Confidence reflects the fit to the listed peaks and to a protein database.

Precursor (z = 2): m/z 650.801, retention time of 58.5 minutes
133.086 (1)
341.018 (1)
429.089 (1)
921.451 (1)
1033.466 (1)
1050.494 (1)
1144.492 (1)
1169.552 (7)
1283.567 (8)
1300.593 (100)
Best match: RYMQWRETM
Chance of being right: 0.90
Elemental formula: C56H85N17O15S2; Bonds covered: 3 of 8; Protein's organism: Homo sapiens; Stretches of unproven order: Y2-R6, T8-M9
Peak labels: 921.45 b6, 1033.47 b7-NH3, 1050.49 b7, 1144.49 y8, 1300.59 prec

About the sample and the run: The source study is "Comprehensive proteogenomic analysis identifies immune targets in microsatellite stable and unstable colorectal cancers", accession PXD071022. The sample is from Homo sapiens. Conditions of this sample: material: primary tumor tissue (large intestine); clinical group: colorectal adenocarcinoma; extract: HLA class I peptides (W6/32 immunoprecipitation). Digestion enzyme: none used. Acquisition instrument: Orbitrap Ascend.